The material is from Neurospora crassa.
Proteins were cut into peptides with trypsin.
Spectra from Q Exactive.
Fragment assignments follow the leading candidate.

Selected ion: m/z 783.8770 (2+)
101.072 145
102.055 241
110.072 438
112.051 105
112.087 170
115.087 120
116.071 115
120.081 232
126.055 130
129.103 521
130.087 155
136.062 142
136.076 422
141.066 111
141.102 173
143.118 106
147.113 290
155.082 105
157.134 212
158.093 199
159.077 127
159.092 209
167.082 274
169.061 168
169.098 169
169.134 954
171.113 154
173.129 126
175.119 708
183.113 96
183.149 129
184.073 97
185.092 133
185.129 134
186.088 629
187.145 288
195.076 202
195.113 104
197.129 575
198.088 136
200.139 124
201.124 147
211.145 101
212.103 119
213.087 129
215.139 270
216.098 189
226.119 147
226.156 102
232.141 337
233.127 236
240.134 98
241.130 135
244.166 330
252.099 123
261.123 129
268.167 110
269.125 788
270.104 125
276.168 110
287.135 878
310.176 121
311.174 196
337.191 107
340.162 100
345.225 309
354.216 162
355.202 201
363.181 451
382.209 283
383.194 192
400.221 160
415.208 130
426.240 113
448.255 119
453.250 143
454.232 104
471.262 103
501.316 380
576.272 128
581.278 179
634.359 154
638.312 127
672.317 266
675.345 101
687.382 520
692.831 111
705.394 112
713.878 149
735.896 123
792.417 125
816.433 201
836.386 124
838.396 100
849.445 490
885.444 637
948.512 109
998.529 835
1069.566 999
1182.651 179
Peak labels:
mz,ion
175.119,y1
232.141,y2
345.225,y3
501.316,y5
687.382,y7
816.433,y8
186.088,b2
287.135,b3
400.221,b4
471.262,b5
885.444,y9-H3PO4
998.529,y10-H3PO4
1069.566,y11-H3PO4
1182.651,y12-H3PO4
169.061,b2-NH3
269.125,b3-H2O
382.209,b4-H2O
383.194,b4-NH3
453.250,b5-H2O
454.232,b5-NH3
158.093,a2
102.055,E immonium
112.087,R-NH3 immonium
Top candidate: ANTLAIS[Phospho]EGEGVLGR
Probability correct: 99%
Runners-up: nothing close
Bond coverage: 10 of 14 | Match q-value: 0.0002 | From protein: Methylenetetrahydrofolate reductase 2 (NCU09545, Q7S2B6) | Residues: 394-408 | Organism: Neurospora crassa | Residues whose order the peaks leave open: A1-N2, I6-S7, G9-E10, G11-V12